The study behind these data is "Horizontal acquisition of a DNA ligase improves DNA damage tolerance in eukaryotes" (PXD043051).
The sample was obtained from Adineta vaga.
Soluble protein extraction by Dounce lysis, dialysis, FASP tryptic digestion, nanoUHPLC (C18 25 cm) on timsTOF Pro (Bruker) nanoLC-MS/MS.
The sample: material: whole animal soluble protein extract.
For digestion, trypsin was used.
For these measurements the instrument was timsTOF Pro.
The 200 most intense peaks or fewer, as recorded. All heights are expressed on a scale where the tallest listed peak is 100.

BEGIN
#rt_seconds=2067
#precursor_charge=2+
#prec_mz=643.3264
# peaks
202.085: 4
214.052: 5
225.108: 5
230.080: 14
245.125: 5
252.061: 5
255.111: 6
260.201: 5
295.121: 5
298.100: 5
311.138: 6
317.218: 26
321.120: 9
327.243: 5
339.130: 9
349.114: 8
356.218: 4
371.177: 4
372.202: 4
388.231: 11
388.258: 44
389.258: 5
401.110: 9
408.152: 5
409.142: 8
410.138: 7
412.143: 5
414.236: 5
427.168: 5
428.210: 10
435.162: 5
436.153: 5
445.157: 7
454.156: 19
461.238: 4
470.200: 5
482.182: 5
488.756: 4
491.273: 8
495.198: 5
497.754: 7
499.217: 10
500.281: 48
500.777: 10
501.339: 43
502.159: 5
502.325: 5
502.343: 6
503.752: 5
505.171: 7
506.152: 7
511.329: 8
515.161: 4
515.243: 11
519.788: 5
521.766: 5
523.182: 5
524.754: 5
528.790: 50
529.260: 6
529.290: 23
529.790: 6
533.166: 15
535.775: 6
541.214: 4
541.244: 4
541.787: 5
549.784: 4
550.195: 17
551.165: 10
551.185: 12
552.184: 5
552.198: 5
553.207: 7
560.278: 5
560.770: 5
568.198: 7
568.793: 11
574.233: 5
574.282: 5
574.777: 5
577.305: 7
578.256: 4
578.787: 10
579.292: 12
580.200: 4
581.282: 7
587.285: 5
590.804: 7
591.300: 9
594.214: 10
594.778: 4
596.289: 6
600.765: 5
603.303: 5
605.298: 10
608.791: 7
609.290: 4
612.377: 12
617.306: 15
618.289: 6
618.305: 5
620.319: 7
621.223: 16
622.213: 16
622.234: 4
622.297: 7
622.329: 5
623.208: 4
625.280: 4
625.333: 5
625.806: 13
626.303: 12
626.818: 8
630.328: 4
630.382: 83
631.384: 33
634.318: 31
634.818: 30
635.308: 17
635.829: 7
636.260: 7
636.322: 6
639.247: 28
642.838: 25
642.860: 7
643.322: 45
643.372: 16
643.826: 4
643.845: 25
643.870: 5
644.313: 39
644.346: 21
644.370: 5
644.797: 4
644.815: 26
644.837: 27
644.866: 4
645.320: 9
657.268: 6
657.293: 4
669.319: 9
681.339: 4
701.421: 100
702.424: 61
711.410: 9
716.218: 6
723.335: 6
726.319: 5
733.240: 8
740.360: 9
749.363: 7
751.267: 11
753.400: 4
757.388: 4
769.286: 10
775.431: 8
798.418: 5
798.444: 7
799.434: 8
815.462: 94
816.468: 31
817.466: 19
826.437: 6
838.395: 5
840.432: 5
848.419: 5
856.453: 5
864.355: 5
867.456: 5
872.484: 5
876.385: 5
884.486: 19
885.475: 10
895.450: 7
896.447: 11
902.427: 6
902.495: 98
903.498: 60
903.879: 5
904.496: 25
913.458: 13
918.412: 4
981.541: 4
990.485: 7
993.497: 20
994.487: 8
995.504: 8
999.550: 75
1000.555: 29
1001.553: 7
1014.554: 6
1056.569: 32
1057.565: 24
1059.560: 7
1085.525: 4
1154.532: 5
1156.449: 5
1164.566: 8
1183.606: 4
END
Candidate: DNGPSNAELAGIK (99%)
PTMs: none
Calculated mass: 1284.6310 Da
Precursor error: +5.6 ppm
Explained intensity: 50%
Backbone bonds with an ion: 10 of 12
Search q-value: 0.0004
Measured neutral mass: 1284.638 Da
Residues whose order the peaks leave open: D1-N2, I12-K13
Matched peaks: 701.42 y7; 902.50 y9; 815.46 y8; 630.38 y6; 999.55 y10; 702.42 y7 13C; 903.50 y9 13C; 528.79 y11 2+; 500.28 y10 2+; 643.32 precursor 2+; 388.26 y4; 501.34 y5; 631.38 y6 13C; 1056.57 y11; 634.32 precursor-H2O 2+; 816.47 y8 13C; 634.82 precursor-H2O 2+ 13C; 1000.56 y10 13C; 317.22 y3; 904.50 y9 13C2; 1057.57 y11 13C; 529.29 y11 2+ 13C; 817.47 y8 13C2; 454.16 b5-NH3; 884.49 y9-H2O; 230.08 b2; 612.38 y6-H2O; 499.22 int PSNAE; 885.48 y9-NH3; 491.27 y10-H2O 2+; 798.44 y8-NH3; 1001.55 y10 13C2; 568.20 b6-NH3; 529.79 y11 2+ 13C2; 502.34 y5 13C; 260.20 y2; 519.79 y11-H2O 2+; 389.26 y4 13C; 202.09 a2; 643.83 precursor 2+ 13C; 981.54 y10-H2O